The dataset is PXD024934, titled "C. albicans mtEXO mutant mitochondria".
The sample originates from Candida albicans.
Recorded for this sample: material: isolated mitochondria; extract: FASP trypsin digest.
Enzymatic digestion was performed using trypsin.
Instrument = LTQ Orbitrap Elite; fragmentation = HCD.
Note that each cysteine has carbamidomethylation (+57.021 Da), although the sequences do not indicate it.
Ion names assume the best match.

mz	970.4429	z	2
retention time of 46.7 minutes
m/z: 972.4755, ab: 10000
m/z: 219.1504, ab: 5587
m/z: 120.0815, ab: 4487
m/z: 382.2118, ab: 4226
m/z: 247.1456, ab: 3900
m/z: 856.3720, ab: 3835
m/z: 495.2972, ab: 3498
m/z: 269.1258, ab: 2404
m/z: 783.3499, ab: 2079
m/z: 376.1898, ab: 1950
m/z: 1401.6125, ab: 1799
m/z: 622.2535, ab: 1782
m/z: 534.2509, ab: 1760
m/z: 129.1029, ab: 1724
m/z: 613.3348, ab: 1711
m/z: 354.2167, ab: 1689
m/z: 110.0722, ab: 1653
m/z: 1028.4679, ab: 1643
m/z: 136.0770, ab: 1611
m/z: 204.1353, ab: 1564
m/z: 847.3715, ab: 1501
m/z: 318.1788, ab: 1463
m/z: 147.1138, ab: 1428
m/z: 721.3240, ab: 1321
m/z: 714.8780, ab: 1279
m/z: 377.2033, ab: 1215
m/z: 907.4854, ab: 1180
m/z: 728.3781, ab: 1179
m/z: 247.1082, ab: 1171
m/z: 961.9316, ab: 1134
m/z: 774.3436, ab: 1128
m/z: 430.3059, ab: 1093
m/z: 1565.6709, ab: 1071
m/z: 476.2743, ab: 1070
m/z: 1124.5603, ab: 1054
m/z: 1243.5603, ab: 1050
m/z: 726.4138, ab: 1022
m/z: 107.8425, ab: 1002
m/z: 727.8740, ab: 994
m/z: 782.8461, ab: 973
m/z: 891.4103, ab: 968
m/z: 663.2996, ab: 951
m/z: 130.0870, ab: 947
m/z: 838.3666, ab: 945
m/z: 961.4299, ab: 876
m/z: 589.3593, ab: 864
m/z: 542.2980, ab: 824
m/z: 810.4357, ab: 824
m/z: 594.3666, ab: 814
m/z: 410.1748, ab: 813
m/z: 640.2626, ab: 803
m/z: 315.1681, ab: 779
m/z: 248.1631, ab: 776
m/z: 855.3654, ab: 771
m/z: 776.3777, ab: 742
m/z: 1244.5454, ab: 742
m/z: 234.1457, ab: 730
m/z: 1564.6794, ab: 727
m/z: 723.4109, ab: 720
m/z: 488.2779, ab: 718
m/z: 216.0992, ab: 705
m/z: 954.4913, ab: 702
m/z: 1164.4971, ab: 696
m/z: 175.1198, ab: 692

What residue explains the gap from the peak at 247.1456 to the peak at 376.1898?
Here the gap is 129.0442, a match for glutamate (E) with its residue mass of 129.0426.

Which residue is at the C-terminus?
It is lysine (K).

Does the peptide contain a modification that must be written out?
No, nothing to report.

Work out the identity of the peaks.
m/z 147.1138: y1
m/z 204.1353: y2
m/z 318.1788: y3
m/z 534.2509: y5
m/z 663.2996: y6
m/z 776.3777: y7
m/z 891.4103: y8
m/z 1028.4679: y9
m/z 1243.5603: y11
m/z 1401.6125: y13
m/z 1564.6794: y14
m/z 782.8461: y14(2+)
m/z 847.3715: y15(2+)
m/z 247.1456: b2
m/z 376.1898: b3
m/z 1164.4971: b10
m/z 129.1029: y1-18
m/z 130.0870: y1-17
m/z 774.3436: y14-17(2+)
m/z 838.3666: y15-18(2+)
m/z 219.1504: a2
m/z 961.4299: prec-18(2+)
m/z 961.9316: prec-17(2+)
m/z 216.0992: int SQ
m/z 110.0722: immonium H
m/z 120.0815: immonium F
m/z 136.0770: immonium Y
m/z 1565.6709: y14 isotope

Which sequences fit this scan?
FVEYGTSQHDIESENGK
Match confidence: 0.99

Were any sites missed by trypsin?
Zero.

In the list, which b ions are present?
b2, b3 and b10.

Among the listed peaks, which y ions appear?
y1, y2, y3, y5, y6, y7, y8, y9, y11, y13, y14 and y15.

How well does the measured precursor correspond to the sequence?
Compared with the calculated m/z (970.4371), the error amounts to +6.0 ppm.